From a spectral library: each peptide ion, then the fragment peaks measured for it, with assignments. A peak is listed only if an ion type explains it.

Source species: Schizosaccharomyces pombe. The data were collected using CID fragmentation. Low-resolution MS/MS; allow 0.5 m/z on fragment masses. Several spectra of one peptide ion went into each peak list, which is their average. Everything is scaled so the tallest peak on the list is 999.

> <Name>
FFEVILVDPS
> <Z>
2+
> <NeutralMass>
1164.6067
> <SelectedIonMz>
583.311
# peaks
[203.10,46] y2
[300.10,60] y3-H2O
[318.10,391] y3
[530.30,218] y5
[643.20,55] y6
[848.20,999] b7
[849.30,280] b7 iso1
$$$$
How sure: 99%

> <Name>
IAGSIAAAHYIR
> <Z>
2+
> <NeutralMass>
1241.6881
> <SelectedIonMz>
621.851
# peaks
[288.30,60] y2
[311.30,96] b4-H2O
[329.10,65] b4
[414.30,58] a5
[442.30,34] b5
[451.30,212] y3
[452.30,42] y3 iso1
[495.30,70] b6-H2O
[513.40,104] b6
[514.40,34] b6 iso1
[520.80,81] y10-H2O(2+)
[529.90,473] y10(2+)
[565.40,343] y11(2+)
[584.40,52] b7
[588.30,400] y4
[589.40,134] y4 iso1
[637.40,47] b8-H2O
[659.40,455] y5
[660.40,139] y5 iso1
[730.40,689] y6
[731.50,231] y6 iso1
[792.30,100] b9
[801.50,999] y7
[802.50,373] y7 iso1
[914.50,169] y8
[915.60,79] y8 iso1
[955.50,83] b10
[956.60,33] b10 iso1
[1058.60,122] y10
[1059.60,64] y10 iso1
$$$$
How sure: 99%

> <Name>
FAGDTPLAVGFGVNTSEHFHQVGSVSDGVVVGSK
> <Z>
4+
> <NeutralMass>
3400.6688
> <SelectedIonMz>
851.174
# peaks
[645.50,37] y7
[760.40,27] y8
[877.30,23] y26(3+)
[971.10,416] y29(3+)
[1004.90,214] y30(3+) or b30(3+)
[1056.30,225] y32-H2O(3+) or y32-NH3(3+)
[1062.20,999] y32(3+)
[1085.80,122] y21(2+) or y33(3+)
[1090.60,33] y12
[1091.60,15] y12 iso1
[1163.80,32] y23(2+)
[1265.80,73] y25(2+)
[1315.40,24] y26(2+)
$$$$
How sure: 99%

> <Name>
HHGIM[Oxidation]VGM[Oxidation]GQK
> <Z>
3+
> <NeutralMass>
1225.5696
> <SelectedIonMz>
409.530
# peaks
[268.70,36] y5(2+)
[275.10,120] y2 or b2
[296.70,999] b5(2+)
[314.10,115] b3-H2O or y3-H2O
[318.30,107] y6(2+)
[332.20,214] y3
[346.30,372] b6(2+)
[374.60,230] b7(2+)
[391.90,767] y7(2+)
[427.20,60] b4-H2O
[445.20,486] b4
[446.30,78] b4 iso1
[448.40,100] y8(2+) or b8(2+)
[479.20,117] y4
[536.20,580] y5
[537.30,100] y5 iso1
[541.00,189] b10(2+)
[592.30,168] b5
[593.40,39] b5 iso1
[635.30,629] y6
[636.30,143] y6 iso1
[691.30,34] b6
[782.30,46] y7
$$$$
How sure: 99%

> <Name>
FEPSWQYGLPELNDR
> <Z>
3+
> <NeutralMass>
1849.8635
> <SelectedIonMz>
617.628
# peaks
[249.10,33] a2
[277.20,66] b2
[372.30,795] y6(2+)
[404.10,88] y3
[457.30,110] y8(2+)
[469.70,35] b7(2+)
[498.30,89] b8(2+)
[500.30,27] y4-NH3
[517.40,96] y4
[518.30,42] y4 iso1
[538.60,177] y9(2+)
[554.90,865] b9(2+)
[602.80,150] y10(2+)
[646.40,47] y5
[724.50,95] b12(2+)
[743.30,999] y6
[744.40,256] y6 iso1
[775.40,158] b6
[776.30,72] b6 iso1
[788.10,404] y13(2+)
[938.30,33] b7
[995.40,200] b8
[996.30,88] b8 iso1
[1108.30,299] b9
[1109.40,213] b9 iso1
$$$$
How sure: 99%